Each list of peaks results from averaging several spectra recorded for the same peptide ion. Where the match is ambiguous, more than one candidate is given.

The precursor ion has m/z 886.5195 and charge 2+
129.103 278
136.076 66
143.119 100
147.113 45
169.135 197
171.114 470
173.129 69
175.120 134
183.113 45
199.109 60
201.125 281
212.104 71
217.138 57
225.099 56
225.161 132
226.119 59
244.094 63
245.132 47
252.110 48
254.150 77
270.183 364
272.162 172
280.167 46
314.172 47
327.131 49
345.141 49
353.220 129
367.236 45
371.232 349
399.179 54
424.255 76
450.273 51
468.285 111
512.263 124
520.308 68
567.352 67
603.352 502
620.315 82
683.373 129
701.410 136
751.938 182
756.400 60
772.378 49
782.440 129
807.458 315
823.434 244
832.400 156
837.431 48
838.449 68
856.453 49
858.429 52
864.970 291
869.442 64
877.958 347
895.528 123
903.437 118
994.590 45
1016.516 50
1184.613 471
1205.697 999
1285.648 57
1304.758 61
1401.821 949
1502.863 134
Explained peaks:
147.113: y(1) +K
520.308: y(5)
683.373: y(6) +Y
782.440: y(7) +V
895.528: y(8) +I
994.590: y(9) +V
1205.697: y(11) +PN
603.352: y(11)^2
1304.758: y(12) +V
1401.821: y(13) +P
701.410: y(13)^2
1502.863: y(14) +T
751.938: y(14)^2
171.114: b(2) +VA
270.183: b(3) +V
371.232: b(4) +T
468.285: b(5) +P
567.352: b(6) +V
129.103: y(1)-H2O
353.220: b(4)-H2O
450.273: b(5)-H2O
143.119: a(2)
173.129: internal VT-CO
183.113: internal VT-H2O
199.109: internal TP
201.125: internal VT
212.104: internal PN
254.150: internal AVT-H2O
272.162: internal AVT
424.255: internal PNVI
136.076: Y immonium
Likeliest peptide: VAVTPVPNVIVYTSGKK
Estimated confidence: 0.99
Modifications: none
Calculated monoisotopic mass: 1771.0244 Da
Order not shown by the fragments: V1-A2, P7-N8, T13-K16

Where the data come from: The analysed material came from Escherichia coli. Fragmentation mode: HCD.